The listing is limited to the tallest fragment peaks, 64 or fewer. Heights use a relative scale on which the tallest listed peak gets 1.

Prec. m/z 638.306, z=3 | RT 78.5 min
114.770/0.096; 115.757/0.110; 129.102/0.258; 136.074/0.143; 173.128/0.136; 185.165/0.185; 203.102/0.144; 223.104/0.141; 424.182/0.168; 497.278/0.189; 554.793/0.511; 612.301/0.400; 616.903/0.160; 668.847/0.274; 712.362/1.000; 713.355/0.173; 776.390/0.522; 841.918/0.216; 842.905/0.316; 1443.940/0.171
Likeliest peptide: ETMQSLN[Deamidated]DRLASYLDR
Estimated probability: 0.90
Molecular formula: C79H129N23O30S | Share of listed intensity explained: 64% | Bond coverage: 7 of 15 | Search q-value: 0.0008 | From protein: Keratin, type I cytoskeletal 18 (KRT18, P05783) | Protein's organism: Homo sapiens | Neutral mass: 1911.896 Da | Order taken from the database: E1-T2, R9-R16
Ions assigned:
- y8++, 497.278
- y9++, 554.793
- y10++, 612.301
- y11++, 668.847
- y12++, 712.362
- y13++, 776.390
- y14++, 841.918
- a2, 203.102
- imm. Y, 136.074

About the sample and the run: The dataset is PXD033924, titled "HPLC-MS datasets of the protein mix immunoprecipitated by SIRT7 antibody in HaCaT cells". Sample origin: Homo sapiens. The proteins underwent trypsin digestion. The mass spectrometer used was Orbitrap Fusion, with HCD as the fragmentation method.